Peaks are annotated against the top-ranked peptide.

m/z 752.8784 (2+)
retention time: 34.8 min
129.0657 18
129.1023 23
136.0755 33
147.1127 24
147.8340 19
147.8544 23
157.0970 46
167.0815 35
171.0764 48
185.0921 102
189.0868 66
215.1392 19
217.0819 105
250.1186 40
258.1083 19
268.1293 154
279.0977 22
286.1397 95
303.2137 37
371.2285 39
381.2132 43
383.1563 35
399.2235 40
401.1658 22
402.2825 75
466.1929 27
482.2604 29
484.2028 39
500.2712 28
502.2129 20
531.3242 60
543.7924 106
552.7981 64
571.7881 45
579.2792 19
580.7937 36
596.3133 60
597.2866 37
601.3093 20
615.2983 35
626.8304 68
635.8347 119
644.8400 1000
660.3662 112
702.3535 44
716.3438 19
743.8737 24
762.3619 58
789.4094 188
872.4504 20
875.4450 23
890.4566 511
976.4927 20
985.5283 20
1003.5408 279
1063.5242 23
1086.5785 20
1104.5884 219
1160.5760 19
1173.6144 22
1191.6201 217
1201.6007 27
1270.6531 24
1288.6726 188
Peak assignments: 147.1127 [y1 +K] | 303.2137 [y2 +R] | 402.2825 [y3 +V] | 531.3242 [y4 +E] | 660.3662 [y5 +E] | 789.4094 [y6 +E] | 890.4566 [y7 +T] | 1003.5408 [y8 +L] | 1104.5884 [y9 +T] | 552.7981 [y9^2] | 1191.6201 [y10 +S] | 596.3133 [y10^2] | 1288.6726 [y11 +P] | 644.8400 [y11^2] | 702.3535 [y12^2 +D] | 217.0819 [b2 +TD] | 401.1658 [b4 +PS] | 502.2129 [b5 +T] | 615.2983 [b6 +L] | 716.3438 [b7 +T] | 129.1023 [y1-18] | 872.4504 [y7-18] | 985.5283 [y8-18] | 1086.5785 [y9-18] | 543.7924 [y9-18^2] | 1173.6144 [y10-18] | 1270.6531 [y11-18] | 635.8347 [y11-18^2] | 383.1563 [b4-18] | 484.2028 [b5-18] | 597.2866 [b6-18] | 189.0868 [a2] | 286.1397 [a3] | 743.8737 [parent-18^2] | 157.0970 [internal PS-28] | 167.0815 [internal PS-18] | 185.0921 [internal PS] | 215.1392 [internal TL] | 399.2235 [internal PSTL] | 500.2712 [internal PSTLT]
Candidate peptides: {"TDPSTLTEEEVRK": "firm, 99%"}
Formula: C62H105N17O26
Precursor error: +0.4 ppm
Intensity explained: 83%
Bonds covered: 12 of 12
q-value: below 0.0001
Protein: Monofunctional C1-tetrahydrofolate synthase, mitochondrial (Mthfd1l, Q3V3R1)
Location: 547-559
Taxon: Mus musculus
Measured neutral mass: 1503.742 Da
Order not shown by the fragments: none

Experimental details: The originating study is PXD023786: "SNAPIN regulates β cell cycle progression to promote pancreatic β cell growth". Material from Mus musculus was analysed. Recorded for this sample: strain: Min6; material: pancreatic beta cell line cells; treatment: anti-Flag pull-down; extract: Flag immunoprecipitation eluate. Peptides were generated by digestion with trypsin. For these measurements the instrument was Orbitrap Fusion Lumos and fragmentation was done by HCD.